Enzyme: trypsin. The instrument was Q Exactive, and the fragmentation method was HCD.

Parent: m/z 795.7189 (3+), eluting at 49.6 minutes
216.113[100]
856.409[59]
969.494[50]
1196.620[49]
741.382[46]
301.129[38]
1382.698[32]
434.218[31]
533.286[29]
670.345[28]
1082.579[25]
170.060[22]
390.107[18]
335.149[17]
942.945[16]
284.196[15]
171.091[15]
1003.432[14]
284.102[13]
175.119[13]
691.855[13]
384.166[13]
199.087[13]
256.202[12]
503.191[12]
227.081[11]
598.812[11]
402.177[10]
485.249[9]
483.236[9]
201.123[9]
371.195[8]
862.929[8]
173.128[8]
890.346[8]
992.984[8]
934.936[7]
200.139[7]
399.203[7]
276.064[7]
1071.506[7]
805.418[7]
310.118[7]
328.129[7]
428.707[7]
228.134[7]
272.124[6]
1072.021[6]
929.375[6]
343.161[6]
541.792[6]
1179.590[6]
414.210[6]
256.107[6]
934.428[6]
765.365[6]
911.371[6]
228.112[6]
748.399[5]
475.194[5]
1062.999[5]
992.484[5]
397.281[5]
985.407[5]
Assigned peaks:
| m/z | ion |
|---|---|
| 175.12 | y1 |
| 335.15 | y2 |
| 434.22 | y3 |
| 533.29 | y4 |
| 670.35 | y5 |
| 741.38 | y6 |
| 371.20 | y6++ |
| 856.41 | y7 |
| 428.71 | y7++ |
| 969.49 | y8 |
| 485.25 | y8++ |
| 1082.58 | y9 |
| 541.79 | y9++ |
| 1196.62 | y10 |
| 598.81 | y10++ |
| 1382.70 | y11 |
| 691.86 | y11++ |
| 748.40 | y12++ |
| 805.42 | y13++ |
| 862.93 | y14++ |
| 942.95 | y15++ |
| 992.48 | y16++ |
| 1071.51 | y18++ |
| 301.13 | b2 |
| 402.18 | b3 |
| 890.35 | b7 |
| 1003.43 | b8 |
| 1179.59 | y10-NH3 |
| 934.43 | y15-NH3++ |
| 1063.00 | y18-NH3++ |
| 384.17 | b3-H2O |
| 483.24 | b4-H2O |
| 216.11 | a1 |
| 173.13 | int(TV-CO) |
| 200.14 | int(NL-CO) |
| 201.12 | int(TV) |
| 228.13 | int(NL) |
| 276.06 | int(C[Carbamidomethyl]D) |
| 343.16 | int(DNL) |
| 390.11 | int(C[Carbamidomethyl]DN) |
| 414.21 | int(NLW) |
| 503.19 | int(C[Carbamidomethyl]DNL) |
| 934.94 | y15-NH3++ 13C |
| 992.98 | y16++ 13C |
Best candidate: [Carbamidomethyl]-WGTVC[Carbamidomethyl]DNLWNLLDAHVVC[Carbamidomethyl]R (0.80)